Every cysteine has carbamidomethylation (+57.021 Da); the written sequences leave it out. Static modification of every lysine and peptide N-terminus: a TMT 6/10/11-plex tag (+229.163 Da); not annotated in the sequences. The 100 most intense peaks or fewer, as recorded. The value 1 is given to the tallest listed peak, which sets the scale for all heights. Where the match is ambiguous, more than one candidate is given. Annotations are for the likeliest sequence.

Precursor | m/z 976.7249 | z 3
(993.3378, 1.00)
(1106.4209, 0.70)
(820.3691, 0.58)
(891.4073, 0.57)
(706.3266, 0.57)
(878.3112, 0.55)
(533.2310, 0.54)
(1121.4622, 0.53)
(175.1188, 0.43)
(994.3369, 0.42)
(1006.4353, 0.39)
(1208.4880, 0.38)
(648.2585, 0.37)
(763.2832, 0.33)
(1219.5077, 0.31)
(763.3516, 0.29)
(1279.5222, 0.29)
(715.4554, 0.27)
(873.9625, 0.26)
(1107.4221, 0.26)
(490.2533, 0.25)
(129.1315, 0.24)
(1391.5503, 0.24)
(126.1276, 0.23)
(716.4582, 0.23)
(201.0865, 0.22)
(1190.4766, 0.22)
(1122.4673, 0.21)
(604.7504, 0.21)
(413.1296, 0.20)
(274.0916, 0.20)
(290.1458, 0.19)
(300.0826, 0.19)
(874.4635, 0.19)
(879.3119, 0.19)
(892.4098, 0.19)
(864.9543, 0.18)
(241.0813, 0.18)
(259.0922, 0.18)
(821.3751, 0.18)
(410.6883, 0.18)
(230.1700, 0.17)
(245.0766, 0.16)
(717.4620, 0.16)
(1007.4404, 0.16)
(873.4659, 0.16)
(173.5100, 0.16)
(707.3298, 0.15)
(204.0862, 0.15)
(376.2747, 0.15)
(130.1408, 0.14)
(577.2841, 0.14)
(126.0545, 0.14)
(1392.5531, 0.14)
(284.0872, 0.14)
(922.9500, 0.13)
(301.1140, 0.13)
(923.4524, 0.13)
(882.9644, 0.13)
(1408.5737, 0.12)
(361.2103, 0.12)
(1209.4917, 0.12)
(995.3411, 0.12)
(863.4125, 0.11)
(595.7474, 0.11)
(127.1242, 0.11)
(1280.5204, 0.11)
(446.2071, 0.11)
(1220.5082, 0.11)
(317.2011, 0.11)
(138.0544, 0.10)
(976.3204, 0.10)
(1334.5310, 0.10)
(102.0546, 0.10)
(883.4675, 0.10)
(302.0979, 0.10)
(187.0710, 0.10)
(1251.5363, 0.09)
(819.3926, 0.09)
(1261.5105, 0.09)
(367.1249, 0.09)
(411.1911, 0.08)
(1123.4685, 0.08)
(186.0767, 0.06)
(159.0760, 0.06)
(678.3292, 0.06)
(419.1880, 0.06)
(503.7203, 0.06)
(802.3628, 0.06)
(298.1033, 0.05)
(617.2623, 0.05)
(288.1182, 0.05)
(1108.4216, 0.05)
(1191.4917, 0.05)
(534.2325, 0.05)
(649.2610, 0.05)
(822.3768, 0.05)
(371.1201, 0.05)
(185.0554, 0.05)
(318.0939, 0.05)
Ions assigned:
- 102.0546: E immonium
- 126.1276: tag reporter
- 127.1242: tag reporter
- 129.1315: tag reporter
- 130.1408: tag reporter
- 159.0760: SA internal
- 175.1188: y1
- 187.0710: EG internal
- 201.0865: AE internal
- 230.1700: cleaved tag
- 241.0813: EE-18 internal
- 245.0766: ED internal
- 259.0922: EE internal
- 288.1182: SAE internal
- 290.1458: y2
- 300.0826: DDS-18 internal
- 301.1140: GGAD internal
- 302.0979: ADD internal
- 318.0939: DDS internal
- 361.2103: b1
- 419.1880: y3
- 490.2533: b2
- 533.2310: y4
- 534.2325: y4 13C
- 577.2841: b3
- 648.2585: y5
- 649.2610: y5 13C
- 678.3292: a4
- 706.3266: b4
- 707.3298: b4 13C
- 763.2832: y6
- 763.3516: b5
- 802.3628: b6-18
- 820.3691: b6
- 821.3751: b6 13C
- 822.3768: b6 13C2
- 863.4125: a7
- 878.3112: y7
- 879.3119: y7 13C
- 891.4073: b7
- 892.4098: b7 13C
- 993.3378: y8
- 994.3369: y8 13C
- 995.3411: y8 13C2
- 1006.4353: b8
- 1007.4404: b8 13C
- 1106.4209: y9
- 1107.4221: y9 13C
- 1108.4216: y9 13C2
- 1121.4622: b9
- 1122.4673: b9 13C
- 1123.4685: b9 13C2
- 1190.4766: b10-18
- 1208.4880: b10
- 1209.4917: b10 13C
- 1219.5077: y10
- 1220.5082: y10 13C
- 1251.5363: a11
- 1261.5105: b11-18
- 1279.5222: b11
- 1280.5204: b11 13C
- 1334.5310: y11
- 1391.5503: y12
- 1392.5531: y12 13C
- 1408.5737: b12
Peptide call: MESEGGADDSAEEGDLLDDDDNEDR
Probability: 0.99
Modifications: only the fixed ones
Elemental formula: C110[13C]4H175N30[15N]O57S
Calculated mass: 2927.1573 Da
Precursor error: -1.5 ppm
Intensity explained: 76%
Bond coverage: 24 of 24
Residues whose order the peaks leave open: none

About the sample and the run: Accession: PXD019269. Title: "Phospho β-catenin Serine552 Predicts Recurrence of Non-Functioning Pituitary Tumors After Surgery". The sample was obtained from Homo sapiens. Phosphoproteomic comparison of non-functioning pituitary neuroendocrine tumours grouped as non-invasive/non-recurrent, invasive and recurrent, aiming to find phosphorylation markers of recurrence after surgery. Tumour lysates were pooled per subgroup, TMT 4-plex labelled, combined, fractionated into 12 fractions and each fraction run in duplicate. enzyme=trypsin. Acquired on LTQ Orbitrap with HCD.